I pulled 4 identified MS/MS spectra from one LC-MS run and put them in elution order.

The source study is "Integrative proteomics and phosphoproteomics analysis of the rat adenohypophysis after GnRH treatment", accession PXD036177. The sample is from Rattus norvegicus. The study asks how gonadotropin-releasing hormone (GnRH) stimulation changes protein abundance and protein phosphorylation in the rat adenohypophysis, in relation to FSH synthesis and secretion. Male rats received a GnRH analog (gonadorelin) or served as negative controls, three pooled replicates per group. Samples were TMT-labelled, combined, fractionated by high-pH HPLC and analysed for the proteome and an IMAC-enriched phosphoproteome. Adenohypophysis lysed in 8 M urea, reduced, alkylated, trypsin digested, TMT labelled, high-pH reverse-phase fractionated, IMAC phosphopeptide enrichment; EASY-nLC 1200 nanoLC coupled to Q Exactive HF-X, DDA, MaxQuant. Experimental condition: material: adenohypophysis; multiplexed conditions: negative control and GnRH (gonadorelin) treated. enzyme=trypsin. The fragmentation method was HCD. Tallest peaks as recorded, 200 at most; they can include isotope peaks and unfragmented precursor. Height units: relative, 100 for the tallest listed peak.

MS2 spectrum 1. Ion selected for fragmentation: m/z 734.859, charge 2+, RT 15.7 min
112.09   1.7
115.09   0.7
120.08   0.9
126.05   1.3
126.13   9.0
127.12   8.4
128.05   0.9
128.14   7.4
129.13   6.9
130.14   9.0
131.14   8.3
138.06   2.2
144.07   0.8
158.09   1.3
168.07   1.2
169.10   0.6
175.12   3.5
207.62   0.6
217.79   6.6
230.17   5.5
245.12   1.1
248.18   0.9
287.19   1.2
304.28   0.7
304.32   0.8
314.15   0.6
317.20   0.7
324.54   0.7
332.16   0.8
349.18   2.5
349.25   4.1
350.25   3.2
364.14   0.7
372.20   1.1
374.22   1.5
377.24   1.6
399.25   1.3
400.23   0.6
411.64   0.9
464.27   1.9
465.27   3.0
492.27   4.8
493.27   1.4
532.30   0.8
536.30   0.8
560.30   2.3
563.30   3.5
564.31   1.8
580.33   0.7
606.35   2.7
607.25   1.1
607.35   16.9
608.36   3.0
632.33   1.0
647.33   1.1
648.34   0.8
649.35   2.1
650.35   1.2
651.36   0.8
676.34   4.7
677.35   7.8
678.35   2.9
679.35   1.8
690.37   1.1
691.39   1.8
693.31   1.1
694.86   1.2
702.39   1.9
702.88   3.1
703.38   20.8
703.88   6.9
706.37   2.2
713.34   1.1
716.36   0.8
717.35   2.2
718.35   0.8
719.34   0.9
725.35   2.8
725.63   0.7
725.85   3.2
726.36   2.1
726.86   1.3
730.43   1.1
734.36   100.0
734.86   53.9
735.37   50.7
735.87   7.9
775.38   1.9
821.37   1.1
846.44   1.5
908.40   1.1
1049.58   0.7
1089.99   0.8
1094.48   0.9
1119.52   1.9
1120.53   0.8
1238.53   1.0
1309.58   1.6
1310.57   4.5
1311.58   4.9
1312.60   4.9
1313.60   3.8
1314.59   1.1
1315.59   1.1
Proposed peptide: [TMT6plex]-GSWSQASGESSR isolated at M+1 [secure]
Fragment annotation:
| m/z | ion |
|---|---|
| 112.09 | imm R-NH3 |
| 126.13 | tag reporter |
| 127.12 | tag reporter |
| 128.14 | tag reporter |
| 129.13 | tag reporter |
| 130.14 | tag reporter |
| 131.14 | tag reporter |
| 158.09 | y1-NH3 |
| 175.12 | y1 |
| 230.17 | tag ion |
| 245.12 | y2-NH3 |
| 287.19 | b1 |
| 332.16 | y3-NH3 |
| 349.18 | y3 |
| 374.22 | b2 |
| 532.30 | a3 |
| 560.30 | b3 |
| 647.33 | b4 |
| 648.34 | b4 isotope |
| 693.31 | y7 |
| 725.35 | precursor-H2O^2 |
| 725.85 | precursor-NH3^2 |
| 726.36 | precursor-NH3^2 isotope |
| 726.86 | precursor-NH3^2 2nd isotope |
| 775.38 | b5 |
| 821.37 | y8 |
| 846.44 | b6 |
| 908.40 | y9 |
| 1094.48 | y10 |
| 1119.52 | b9 |
| 1120.53 | b9 isotope |

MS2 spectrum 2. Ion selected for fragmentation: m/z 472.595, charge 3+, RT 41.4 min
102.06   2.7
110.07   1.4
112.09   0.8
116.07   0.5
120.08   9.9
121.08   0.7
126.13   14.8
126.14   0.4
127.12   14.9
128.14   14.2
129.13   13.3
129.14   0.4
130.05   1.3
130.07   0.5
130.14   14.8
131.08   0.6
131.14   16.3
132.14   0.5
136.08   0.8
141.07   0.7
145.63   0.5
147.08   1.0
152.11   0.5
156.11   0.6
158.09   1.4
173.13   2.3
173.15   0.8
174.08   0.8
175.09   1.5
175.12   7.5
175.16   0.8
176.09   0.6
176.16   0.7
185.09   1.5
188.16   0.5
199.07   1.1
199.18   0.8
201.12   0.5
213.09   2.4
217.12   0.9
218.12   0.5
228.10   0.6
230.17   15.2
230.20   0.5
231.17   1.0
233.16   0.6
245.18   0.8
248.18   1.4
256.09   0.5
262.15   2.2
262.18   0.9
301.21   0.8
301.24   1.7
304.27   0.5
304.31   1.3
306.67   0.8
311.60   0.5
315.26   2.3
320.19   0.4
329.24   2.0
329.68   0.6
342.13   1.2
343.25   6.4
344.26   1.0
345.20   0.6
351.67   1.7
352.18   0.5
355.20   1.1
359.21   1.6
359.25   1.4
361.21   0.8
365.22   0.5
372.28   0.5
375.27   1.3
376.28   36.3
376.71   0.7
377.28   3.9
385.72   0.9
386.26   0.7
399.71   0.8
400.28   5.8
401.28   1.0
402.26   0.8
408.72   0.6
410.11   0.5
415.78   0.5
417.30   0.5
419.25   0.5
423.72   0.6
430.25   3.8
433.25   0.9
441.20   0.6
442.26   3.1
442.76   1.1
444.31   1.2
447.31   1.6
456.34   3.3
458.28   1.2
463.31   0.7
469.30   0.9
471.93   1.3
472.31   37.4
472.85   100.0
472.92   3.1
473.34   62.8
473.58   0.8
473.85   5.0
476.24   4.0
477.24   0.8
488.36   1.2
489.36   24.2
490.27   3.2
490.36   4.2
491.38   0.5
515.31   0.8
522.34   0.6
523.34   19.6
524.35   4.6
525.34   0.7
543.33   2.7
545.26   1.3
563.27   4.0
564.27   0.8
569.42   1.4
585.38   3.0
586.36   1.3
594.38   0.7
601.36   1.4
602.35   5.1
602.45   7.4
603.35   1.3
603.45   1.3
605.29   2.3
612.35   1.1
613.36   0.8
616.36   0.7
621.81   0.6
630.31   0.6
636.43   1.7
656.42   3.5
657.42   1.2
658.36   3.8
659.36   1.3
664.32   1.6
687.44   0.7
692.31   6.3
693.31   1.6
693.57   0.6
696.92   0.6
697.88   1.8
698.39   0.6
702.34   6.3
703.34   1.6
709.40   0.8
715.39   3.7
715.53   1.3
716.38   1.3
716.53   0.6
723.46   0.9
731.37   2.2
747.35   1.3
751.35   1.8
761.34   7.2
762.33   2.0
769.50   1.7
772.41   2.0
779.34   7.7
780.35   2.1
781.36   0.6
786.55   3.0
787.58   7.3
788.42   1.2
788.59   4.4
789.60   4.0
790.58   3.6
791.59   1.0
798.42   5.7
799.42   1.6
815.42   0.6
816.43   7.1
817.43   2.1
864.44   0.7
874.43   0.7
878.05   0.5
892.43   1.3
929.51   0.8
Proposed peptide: [TMT6plex]-MDSESLFK[TMT6plex] isolated at M+1 [secure]
Fragment annotation:
| m/z | ion |
|---|---|
| 102.06 | imm E |
| 120.08 | imm F |
| 121.08 | imm F isotope |
| 126.13 | tag reporter |
| 127.12 | tag reporter |
| 128.14 | tag reporter |
| 129.13 | tag reporter |
| 129.14 | tag reporter |
| 130.14 | tag reporter |
| 131.14 | tag reporter |
| 132.14 | tag reporter isotope |
| 230.17 | tag ion |
| 231.17 | tag ion isotope |
| 262.18 | y2^2 |
| 359.25 | y1-NH3 |
| 361.21 | b1 |
| 376.28 | y1 |
| 377.28 | y1 isotope |
| 476.24 | b2 |
| 477.24 | b2 isotope |
| 523.34 | y2 |
| 524.35 | y2 isotope |
| 545.26 | b3-H2O |
| 563.27 | b3 |
| 564.27 | b3 isotope |
| 636.43 | y3 |
| 664.32 | a4 |
| 692.31 | b4 |
| 693.31 | b4 isotope |
| 723.46 | y4 |
| 751.35 | a5 |
| 761.34 | b5-H2O |
| 762.33 | b5-H2O isotope |
| 779.34 | b5 |
| 780.35 | b5 isotope |
| 874.43 | b6-H2O |
| 892.43 | b6 |

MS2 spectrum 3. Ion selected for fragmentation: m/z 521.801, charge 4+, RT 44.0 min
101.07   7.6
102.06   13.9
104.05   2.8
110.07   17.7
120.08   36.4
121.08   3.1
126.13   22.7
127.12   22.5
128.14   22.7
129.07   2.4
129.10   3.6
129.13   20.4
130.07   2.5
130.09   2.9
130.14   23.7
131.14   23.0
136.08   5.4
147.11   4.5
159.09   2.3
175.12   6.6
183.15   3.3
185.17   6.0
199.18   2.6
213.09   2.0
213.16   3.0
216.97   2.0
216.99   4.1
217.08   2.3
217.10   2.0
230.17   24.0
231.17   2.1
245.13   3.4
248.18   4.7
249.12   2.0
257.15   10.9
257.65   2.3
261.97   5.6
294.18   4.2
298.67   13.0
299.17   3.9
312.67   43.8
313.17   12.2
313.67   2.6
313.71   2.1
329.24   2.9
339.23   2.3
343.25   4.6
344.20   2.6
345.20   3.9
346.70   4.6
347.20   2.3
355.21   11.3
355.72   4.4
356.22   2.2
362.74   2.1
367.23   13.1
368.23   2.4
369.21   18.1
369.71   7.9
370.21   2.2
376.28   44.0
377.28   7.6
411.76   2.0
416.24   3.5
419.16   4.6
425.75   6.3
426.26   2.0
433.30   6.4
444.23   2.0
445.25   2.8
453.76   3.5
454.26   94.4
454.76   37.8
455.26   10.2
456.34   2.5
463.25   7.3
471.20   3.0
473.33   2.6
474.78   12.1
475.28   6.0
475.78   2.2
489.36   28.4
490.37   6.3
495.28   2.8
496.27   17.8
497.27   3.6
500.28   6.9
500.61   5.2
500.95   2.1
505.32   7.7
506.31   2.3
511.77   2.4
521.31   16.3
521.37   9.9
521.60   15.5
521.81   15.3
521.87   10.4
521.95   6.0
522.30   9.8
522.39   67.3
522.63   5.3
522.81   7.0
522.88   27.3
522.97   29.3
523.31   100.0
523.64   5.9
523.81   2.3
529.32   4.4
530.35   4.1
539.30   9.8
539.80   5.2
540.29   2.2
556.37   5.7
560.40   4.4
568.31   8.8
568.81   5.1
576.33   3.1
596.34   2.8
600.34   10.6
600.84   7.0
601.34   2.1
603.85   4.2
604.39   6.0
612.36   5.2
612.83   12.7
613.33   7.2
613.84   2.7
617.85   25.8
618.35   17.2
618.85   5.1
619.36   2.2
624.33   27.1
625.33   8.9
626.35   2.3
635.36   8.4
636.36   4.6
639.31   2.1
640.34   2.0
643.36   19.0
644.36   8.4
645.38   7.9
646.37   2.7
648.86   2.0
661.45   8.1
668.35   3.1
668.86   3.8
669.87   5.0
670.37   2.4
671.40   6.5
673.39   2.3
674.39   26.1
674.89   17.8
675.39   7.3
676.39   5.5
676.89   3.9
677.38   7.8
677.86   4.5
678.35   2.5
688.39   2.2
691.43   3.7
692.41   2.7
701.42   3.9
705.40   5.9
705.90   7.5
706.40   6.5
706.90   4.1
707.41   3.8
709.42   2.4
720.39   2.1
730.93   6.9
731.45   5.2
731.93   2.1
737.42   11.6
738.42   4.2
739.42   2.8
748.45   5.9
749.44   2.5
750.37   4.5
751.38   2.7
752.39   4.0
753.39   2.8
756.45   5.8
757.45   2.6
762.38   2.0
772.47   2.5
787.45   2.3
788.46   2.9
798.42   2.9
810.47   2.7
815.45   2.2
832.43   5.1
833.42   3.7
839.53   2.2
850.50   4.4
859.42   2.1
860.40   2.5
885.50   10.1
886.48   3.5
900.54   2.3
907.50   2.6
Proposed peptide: [TMT6plex]-HEQILVLDPPSDLK[TMT6plex] with a sodium ion in place of a proton (+21.982 Da) (unlocalised) [probable]
Fragment annotation:
| m/z | ion |
|---|---|
| 101.07 | imm Q |
| 102.06 | imm E |
| 110.07 | imm H |
| 126.13 | tag reporter |
| 127.12 | tag reporter |
| 128.14 | tag reporter |
| 129.13 | tag reporter |
| 130.14 | tag reporter |
| 131.14 | tag reporter |
| 230.17 | tag ion |
| 231.17 | tag ion isotope |
| 294.18 | y3-NH3^2 |
| 312.67 | b3^2 |
| 313.17 | b3^2 isotope |
| 313.67 | b3^2 2nd isotope |
| 339.23 | a1 |
| 367.23 | b1 |
| 368.23 | b1 isotope |
| 369.21 | b4^2 |
| 369.71 | b4^2 isotope |
| 370.21 | b4^2 2nd isotope |
| 376.28 | y1 |
| 377.28 | y1 isotope |
| 419.16 | internal-D[Cation:Na]PPS |
| 425.75 | b5^2 |
| 426.26 | b5^2 isotope |
| 463.25 | internal-LVLD[Cation:Na] |
| 489.36 | y2 |
| 490.37 | y2 isotope |
| 496.27 | b2 |
| 511.77 | y7^2 |
| 568.31 | y8^2 |
| 568.81 | y8^2 isotope |
| 596.34 | a3 |
| 600.34 | b8^2 |
| 600.84 | b8^2 isotope |
| 601.34 | b8^2 2nd isotope |
| 604.39 | y3 |
| 617.85 | y9^2 |
| 618.35 | y9^2 isotope |
| 618.85 | y9^2 2nd isotope |
| 619.36 | y9^2 3rd isotope |
| 624.33 | b3 |
| 625.33 | b3 isotope |
| 640.34 | b9-NH3^2 |
| 648.86 | b9^2 |
| 674.39 | y10^2 |
| 674.89 | y10^2 isotope |
| 675.39 | y10^2 2nd isotope |
| 691.43 | y4 |
| 709.42 | a4 |
| 720.39 | b4-NH3 |
| 730.93 | y11^2 |
| 737.42 | b4 |
| 738.42 | b4 isotope |
| 739.42 | b4 2nd isotope |
| 798.42 | b12^2 |
| 850.50 | b5 |

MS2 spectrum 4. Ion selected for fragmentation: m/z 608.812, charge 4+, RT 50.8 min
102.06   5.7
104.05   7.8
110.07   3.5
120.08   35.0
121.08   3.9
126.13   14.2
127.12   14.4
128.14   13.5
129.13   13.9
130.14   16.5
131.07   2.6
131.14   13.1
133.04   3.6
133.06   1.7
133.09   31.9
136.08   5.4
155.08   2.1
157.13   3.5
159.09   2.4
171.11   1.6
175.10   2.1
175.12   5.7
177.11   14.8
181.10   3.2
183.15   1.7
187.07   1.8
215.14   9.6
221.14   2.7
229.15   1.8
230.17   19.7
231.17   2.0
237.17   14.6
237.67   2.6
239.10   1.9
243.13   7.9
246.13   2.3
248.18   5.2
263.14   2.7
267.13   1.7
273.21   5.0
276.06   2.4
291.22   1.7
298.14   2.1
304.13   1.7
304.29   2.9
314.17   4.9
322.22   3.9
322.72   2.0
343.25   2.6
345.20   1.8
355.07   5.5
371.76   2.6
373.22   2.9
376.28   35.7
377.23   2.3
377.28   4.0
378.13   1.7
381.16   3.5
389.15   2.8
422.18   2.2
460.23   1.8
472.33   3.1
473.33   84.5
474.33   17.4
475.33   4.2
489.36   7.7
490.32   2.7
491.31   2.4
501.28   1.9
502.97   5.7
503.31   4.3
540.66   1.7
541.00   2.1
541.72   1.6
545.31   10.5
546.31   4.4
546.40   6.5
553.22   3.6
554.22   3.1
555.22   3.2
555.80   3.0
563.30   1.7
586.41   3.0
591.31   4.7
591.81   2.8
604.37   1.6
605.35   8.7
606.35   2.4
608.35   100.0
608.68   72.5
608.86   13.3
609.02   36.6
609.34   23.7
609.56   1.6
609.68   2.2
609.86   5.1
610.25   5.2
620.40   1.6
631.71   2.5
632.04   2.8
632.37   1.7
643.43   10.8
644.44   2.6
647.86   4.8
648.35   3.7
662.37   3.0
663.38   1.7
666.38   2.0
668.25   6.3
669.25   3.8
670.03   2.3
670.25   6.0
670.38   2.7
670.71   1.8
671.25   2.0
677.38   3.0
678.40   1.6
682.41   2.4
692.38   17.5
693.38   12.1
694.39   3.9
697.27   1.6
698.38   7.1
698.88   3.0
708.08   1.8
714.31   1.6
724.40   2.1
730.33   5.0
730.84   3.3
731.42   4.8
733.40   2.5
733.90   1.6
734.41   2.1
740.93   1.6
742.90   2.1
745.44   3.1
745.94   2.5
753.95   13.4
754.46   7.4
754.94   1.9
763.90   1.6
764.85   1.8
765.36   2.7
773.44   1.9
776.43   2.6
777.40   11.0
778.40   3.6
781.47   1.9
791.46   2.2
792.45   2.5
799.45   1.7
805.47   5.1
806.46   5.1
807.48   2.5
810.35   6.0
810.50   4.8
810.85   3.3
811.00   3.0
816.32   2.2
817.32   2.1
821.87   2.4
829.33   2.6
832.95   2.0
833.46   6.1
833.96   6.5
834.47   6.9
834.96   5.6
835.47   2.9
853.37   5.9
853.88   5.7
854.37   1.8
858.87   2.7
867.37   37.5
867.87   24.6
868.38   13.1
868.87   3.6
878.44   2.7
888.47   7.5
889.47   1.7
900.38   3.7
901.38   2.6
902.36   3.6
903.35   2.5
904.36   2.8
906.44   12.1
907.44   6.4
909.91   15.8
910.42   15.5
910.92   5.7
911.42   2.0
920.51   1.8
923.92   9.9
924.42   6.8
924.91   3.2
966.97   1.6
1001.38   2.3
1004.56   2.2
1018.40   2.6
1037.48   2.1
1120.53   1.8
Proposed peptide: [TMT6plex]-FLDGDEMTLADC[Carbamidomethyl]NLLPK[TMT6plex] + a sodium ion in place of a proton (+21.982 Da) (site open) [probable]
Fragment annotation:
| m/z | ion |
|---|---|
| 102.06 | imm E |
| 104.05 | imm M |
| 120.08 | imm F |
| 121.08 | imm F isotope |
| 126.13 | tag reporter |
| 127.12 | tag reporter |
| 128.14 | tag reporter |
| 129.13 | tag reporter |
| 130.14 | tag reporter |
| 131.14 | tag reporter |
| 133.04 | imm C(cam) |
| 230.17 | tag ion |
| 231.17 | tag ion isotope |
| 237.17 | y2^2 |
| 237.67 | y2^2 isotope |
| 376.28 | y1 |
| 377.23 | b1 |
| 377.28 | y1 isotope |
| 473.33 | y2 |
| 474.33 | y2 isotope |
| 490.32 | b2 |
| 555.80 | y7^2 |
| 586.41 | y3 |
| 591.31 | y8^2 |
| 591.81 | y8^2 isotope |
| 605.35 | b3 |
| 606.35 | b3 isotope |
| 647.86 | y9^2 |
| 648.35 | y9^2 isotope |
| 662.37 | b4 |
| 698.38 | y10^2 |
| 698.88 | y10^2 isotope |
| 763.90 | y11^2 |
| 777.40 | b5 |
| 778.40 | b5 isotope |
| 878.44 | a6 |
| 906.44 | b6 |
| 1037.48 | b7 |
| 1120.53 | b8-H2O |